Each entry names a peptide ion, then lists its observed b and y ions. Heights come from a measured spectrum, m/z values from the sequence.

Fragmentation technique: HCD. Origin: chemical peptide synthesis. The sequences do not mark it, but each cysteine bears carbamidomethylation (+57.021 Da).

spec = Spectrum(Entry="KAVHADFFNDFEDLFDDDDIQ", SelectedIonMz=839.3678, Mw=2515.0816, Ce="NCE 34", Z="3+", peaks=[(147.076, 100, "y1"), (260.160, 19, "y2"), (299.208, 5, "b3"), (436.267, 8, "b4"), (458.737, 5, "b8^2+"), (507.304, 3, "b5"), (573.272, 17, "b10^2+"), (622.331, 6, "b6"), (646.807, 5, "b11^2+"), (711.328, 8, "b12^2+"), (768.841, 26, "b13^2+"), (825.383, 17, "b14^2+"), (916.468, 8, "b8"), (1030.510, 6, "b9"), (1145.537, 11, "b10")])

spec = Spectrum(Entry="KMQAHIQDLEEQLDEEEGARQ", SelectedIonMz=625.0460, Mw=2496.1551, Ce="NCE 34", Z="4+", peaks=[(147.076, 100, "y1"), (303.178, 6, "y2"), (374.215, 3, "y3"), (388.201, 1, "b3"), (419.224, 1, "b7^2+"), (431.236, 28, "y4"), (476.737, 14, "b8^2+"), (533.279, 12, "b9^2+"), (560.279, 22, "y5"), (596.297, 5, "b5"), (597.800, 20, "b10^2+"), (662.322, 17, "b11^2+"), (689.321, 14, "y6"), (709.381, 5, "b6"), (726.351, 13, "b12^2+"), (782.893, 2, "b13^2+"), (818.364, 11, "y7"), (837.440, 3, "b7"), (840.406, 4, "b14^2+"), (933.391, 13, "y8"), (952.467, 3, "b8"), (1046.475, 2, "y9"), (1065.551, 3, "b9"), (1194.594, 2, "b10"), (1323.636, 2, "b11")])

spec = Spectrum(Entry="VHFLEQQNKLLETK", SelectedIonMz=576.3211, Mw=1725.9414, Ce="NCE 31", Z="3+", peaks=[(147.113, 14, "y1"), (237.135, 90, "b2"), (248.160, 54, "y2"), (366.237, 2, "y6^2+"), (377.203, 9, "y3"), (377.698, 1, "b6^2+"), (384.203, 22, "b3"), (423.258, 2, "y7^2+"), (487.287, 2, "y8^2+"), (490.287, 12, "y4"), (497.287, 7, "b4"), (551.317, 6, "y9^2+"), (603.371, 16, "y5"), (615.838, 14, "y10^2+"), (619.338, 4, "b10^2+"), (626.330, 11, "b5"), (672.380, 25, "y11^2+"), (675.880, 3, "b11^2+"), (731.466, 8, "y6"), (740.401, 3, "b12^2+"), (745.914, 100, "y12^2+"), (754.388, 7, "b6"), (814.444, 6, "y13^2+"), (845.509, 12, "y7"), (882.447, 4, "b7"), (973.568, 6, "y8"), (996.490, 3, "b8"), (1101.626, 5, "y9"), (1230.669, 7, "y10")])

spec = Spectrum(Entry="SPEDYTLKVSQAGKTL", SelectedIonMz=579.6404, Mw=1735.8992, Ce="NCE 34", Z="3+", peaks=[(132.102, 71, "y1"), (185.092, 100, "b2"), (233.150, 78, "y2"), (314.135, 35, "b3"), (361.245, 17, "y3"), (418.266, 28, "y4"), (429.162, 36, "b4"), (466.282, 21, "y9^2+"), (489.303, 34, "y5"), (517.264, 14, "b9^2+"), (592.225, 9, "b5"), (617.362, 8, "y6"), (654.880, 18, "y12^2+"), (693.273, 12, "b6"), (704.394, 53, "y7"), (712.393, 35, "y13^2+"), (776.914, 17, "y14^2+"), (803.462, 37, "y8"), (931.557, 20, "y9"), (1044.641, 13, "y10")])

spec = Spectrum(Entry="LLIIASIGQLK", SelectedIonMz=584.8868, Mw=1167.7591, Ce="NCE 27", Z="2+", peaks=[(147.113, 2, "y1"), (227.175, 100, "b2"), (260.197, 3, "y2"), (340.259, 42, "b3"), (358.719, 1, "y7^2+"), (388.255, 3, "y3"), (415.261, 2, "y8^2+"), (445.277, 16, "y4"), (453.344, 6, "b4"), (471.803, 8, "y9^2+"), (524.381, 3, "b5"), (528.345, 1, "y10^2+"), (558.361, 9, "y5"), (611.413, 1, "b6"), (645.393, 36, "y6"), (716.430, 88, "y7"), (829.514, 82, "y8"), (909.577, 1, "b9"), (942.598, 68, "y9"), (1055.682, 5, "y10")])

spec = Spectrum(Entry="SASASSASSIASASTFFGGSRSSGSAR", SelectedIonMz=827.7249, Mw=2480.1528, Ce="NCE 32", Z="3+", peaks=[(159.076, 32, "b2"), (175.119, 23, "y1"), (246.108, 24, "b3"), (317.146, 10, "b4"), (333.188, 4, "y3"), (491.210, 4, "b6"), (658.821, 5, "y13^2+"), (702.337, 10, "y14^2+"), (737.855, 16, "y15^2+"), (781.371, 42, "y16^2+"), (816.890, 94, "y17^2+"), (873.432, 41, "y18^2+"), (916.948, 49, "y19^2+"), (960.464, 100, "y20^2+"), (995.982, 52, "y21^2+"), (1039.499, 62, "y22^2+"), (1083.015, 67, "y23^2+"), (1118.533, 19, "y24^2+"), (1162.049, 16, "y25^2+")])

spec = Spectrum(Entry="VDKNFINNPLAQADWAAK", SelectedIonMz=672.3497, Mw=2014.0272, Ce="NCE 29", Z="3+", peaks=[(147.113, 9, "y1"), (159.094, 2, "imm W"), (215.103, 5, "b2"), (218.150, 9, "y2"), (289.187, 8, "y3"), (343.198, 2, "b3"), (359.200, 1, "b6^2+"), (395.198, 2, "y7^2+"), (416.222, 3, "b7^2+"), (430.717, 2, "y8^2+"), (457.241, 4, "b4"), (473.243, 28, "b8^2+"), (475.266, 15, "y4"), (521.769, 15, "b9^2+"), (535.785, 50, "y10^2+"), (578.311, 3, "b10^2+"), (590.293, 12, "y5"), (592.807, 3, "y11^2+"), (604.309, 9, "b5"), (613.830, 2, "b11^2+"), (649.828, 1, "y12^2+"), (661.330, 33, "y6"), (713.378, 1, "b13^2+"), (717.393, 10, "b6"), (789.389, 40, "y7"), (831.436, 10, "b7"), (860.426, 100, "y8"), (900.973, 2, "y16^2+"), (945.479, 26, "b8"), (958.487, 3, "y17^2+"), (973.510, 14, "y9"), (1042.532, 2, "b9"), (1070.563, 24, "y10"), (1155.616, 2, "b10"), (1184.606, 2, "y11"), (1226.653, 1, "b11")])

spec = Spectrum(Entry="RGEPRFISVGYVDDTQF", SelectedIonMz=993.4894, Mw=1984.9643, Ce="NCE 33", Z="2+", peaks=[(166.086, 1, "y1"), (214.130, 2, "b2"), (294.145, 2, "y2"), (343.172, 36, "b3"), (395.193, 2, "y3"), (472.259, 2, "b8^2+"), (521.793, 2, "b9^2+"), (550.304, 3, "b10^2+"), (596.326, 1, "b5"), (631.836, 4, "b11^2+"), (681.370, 5, "b12^2+"), (738.883, 69, "b13^2+"), (796.397, 100, "b14^2+"), (822.407, 1, "y14^2+"), (846.921, 5, "b15^2+"), (910.950, 7, "b16^2+"), (1643.806, 10, "y14")])

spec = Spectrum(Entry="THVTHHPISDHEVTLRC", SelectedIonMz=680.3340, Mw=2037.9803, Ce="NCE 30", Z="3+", peaks=[(179.048, 50, "y1"), (239.114, 100, "b2"), (338.182, 37, "b3"), (457.729, 23, "y7^2+"), (549.281, 26, "y4"), (563.275, 28, "b10^2+"), (648.350, 32, "y5"), (663.827, 55, "y11^2+"), (696.326, 30, "b12^2+"), (713.348, 22, "b6"), (732.357, 50, "y12^2+"), (800.886, 22, "y13^2+"), (851.410, 63, "y14^2+"), (900.944, 93, "y15^2+"), (914.451, 25, "y7"), (1326.647, 27, "y11")])

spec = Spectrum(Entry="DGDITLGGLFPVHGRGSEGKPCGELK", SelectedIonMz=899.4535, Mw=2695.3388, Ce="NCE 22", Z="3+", peaks=[(260.197, 6, "y2"), (288.083, 23, "b3"), (401.167, 12, "b4"), (502.214, 20, "b5"), (615.298, 11, "b6"), (687.843, 14, "y13^2+"), (756.373, 11, "y14^2+"), (842.425, 11, "b9"), (854.433, 38, "y16^2+"), (888.461, 11, "y8"), (927.968, 35, "y17^2+"), (984.510, 12, "y18^2+"), (997.508, 8, "b20^2+"), (1013.020, 31, "y19^2+"), (1041.531, 100, "y20^2+"), (1098.073, 37, "y21^2+"), (1148.597, 44, "y22^2+")])

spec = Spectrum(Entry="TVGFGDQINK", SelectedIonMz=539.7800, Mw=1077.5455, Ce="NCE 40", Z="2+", peaks=[(147.113, 22, "y1"), (201.123, 100, "b2"), (258.145, 34, "b3"), (261.156, 86, "y2"), (374.240, 42, "y3"), (405.213, 1, "b4"), (411.211, 3, "y7^2+"), (462.235, 3, "b5"), (489.256, 2, "y9^2+"), (502.298, 21, "y4"), (617.325, 8, "y5"), (674.347, 41, "y6"), (821.415, 11, "y7"), (878.437, 75, "y8"), (977.505, 2, "y9")])

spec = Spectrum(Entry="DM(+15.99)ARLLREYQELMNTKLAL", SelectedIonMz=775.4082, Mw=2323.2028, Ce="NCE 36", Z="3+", peaks=[(132.102, 47, "y1"), (203.139, 34, "y2"), (263.070, 20, "b2"), (316.223, 8, "y3"), (444.318, 10, "y4"), (646.824, 16, "b10^2+"), (711.346, 62, "b11^2+"), (767.888, 48, "b12^2+"), (833.408, 75, "b13^2+"), (861.466, 14, "y14^2+"), (890.429, 100, "b14^2+"), (940.953, 90, "b15^2+"), (1005.001, 40, "b16^2+")])

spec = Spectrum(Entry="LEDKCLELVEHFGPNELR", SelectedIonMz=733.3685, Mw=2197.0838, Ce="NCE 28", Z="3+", peaks=[(175.119, 15, "y1"), (243.134, 32, "b2"), (288.203, 39, "y2"), (358.161, 14, "b3"), (444.710, 3, "b7^2+"), (485.249, 40, "y8^2+"), (486.256, 13, "b4"), (501.252, 4, "b8^2+"), (549.770, 21, "y9^2+"), (550.786, 5, "b9^2+"), (599.304, 14, "y10^2+"), (615.308, 5, "b10^2+"), (628.341, 24, "y5"), (646.286, 12, "b5"), (655.846, 20, "y11^2+"), (683.837, 46, "b11^2+"), (685.363, 100, "y6"), (720.367, 13, "y12^2+"), (757.371, 30, "b12^2+"), (759.371, 9, "b6"), (776.910, 24, "y13^2+"), (785.882, 16, "b13^2+"), (832.431, 75, "y7"), (856.925, 72, "y14^2+"), (888.413, 17, "b7"), (920.972, 19, "y15^2+"), (955.951, 19, "b16^2+"), (969.490, 31, "y8"), (978.486, 53, "y16^2+"), (1001.497, 15, "b8"), (1043.007, 12, "y17^2+"), (1098.533, 18, "y9"), (1100.566, 13, "b9"), (1229.608, 24, "b10")])